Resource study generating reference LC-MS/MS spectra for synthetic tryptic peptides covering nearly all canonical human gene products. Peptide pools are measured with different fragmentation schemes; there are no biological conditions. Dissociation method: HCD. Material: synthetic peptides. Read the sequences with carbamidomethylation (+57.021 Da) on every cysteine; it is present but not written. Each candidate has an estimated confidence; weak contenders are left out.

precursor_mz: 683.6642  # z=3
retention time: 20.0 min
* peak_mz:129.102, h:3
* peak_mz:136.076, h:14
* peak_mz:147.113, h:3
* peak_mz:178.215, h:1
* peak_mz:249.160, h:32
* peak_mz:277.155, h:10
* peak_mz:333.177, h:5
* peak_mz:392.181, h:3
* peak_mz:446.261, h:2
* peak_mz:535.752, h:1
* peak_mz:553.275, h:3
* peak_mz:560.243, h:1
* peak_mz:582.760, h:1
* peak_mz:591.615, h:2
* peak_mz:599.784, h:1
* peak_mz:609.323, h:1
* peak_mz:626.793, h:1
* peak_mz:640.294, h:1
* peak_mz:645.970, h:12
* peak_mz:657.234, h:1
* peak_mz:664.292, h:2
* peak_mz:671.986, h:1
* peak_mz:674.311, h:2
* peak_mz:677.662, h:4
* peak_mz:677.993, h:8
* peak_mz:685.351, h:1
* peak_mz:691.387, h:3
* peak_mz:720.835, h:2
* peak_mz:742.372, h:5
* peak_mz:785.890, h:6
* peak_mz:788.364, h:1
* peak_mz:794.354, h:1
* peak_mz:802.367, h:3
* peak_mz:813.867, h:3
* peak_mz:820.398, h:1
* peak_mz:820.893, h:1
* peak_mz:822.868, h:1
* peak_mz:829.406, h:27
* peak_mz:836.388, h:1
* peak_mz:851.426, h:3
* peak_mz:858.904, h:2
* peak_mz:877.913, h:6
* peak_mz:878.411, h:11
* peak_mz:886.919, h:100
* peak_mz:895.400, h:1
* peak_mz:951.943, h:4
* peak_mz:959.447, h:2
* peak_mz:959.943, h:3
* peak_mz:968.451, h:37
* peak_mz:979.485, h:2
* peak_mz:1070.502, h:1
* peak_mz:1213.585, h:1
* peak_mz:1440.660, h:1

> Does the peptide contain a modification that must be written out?
Nope.

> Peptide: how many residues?
Residue count: 17.

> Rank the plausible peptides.
LYDSSNRPHQNQYLGEK (confidence 99%)

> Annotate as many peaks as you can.
129.102 y1-H2O; 136.076 Imm-Y; 147.113 y1; 249.160 a2; 277.155 b2; 333.177 y3; 392.181 b3; 446.261 y4; 535.752 b9++; 553.275 y14+++; 591.615 y15+++; 599.784 b10++; 609.323 y5; 645.970 y16+++; 677.662 precursor-H2O+++; 677.993 precursor-NH3+++; 685.351 y11++; 720.835 b12++; 742.372 y12++; 785.890 y13++; 802.367 b13++; 820.398 y14-H2O++; 820.893 y14-NH3++; 829.406 y14++; 836.388 b7; 851.426 y7; 858.904 b14++; 877.913 y15-H2O++; 878.411 b15-H2O++; 886.919 y15++; 951.943 b16++; 959.447 y16-H2O++; 959.943 y16-NH3++; 968.451 y16++; 979.485 y8; 1070.502 b9; 1213.585 y10; 1440.660 b12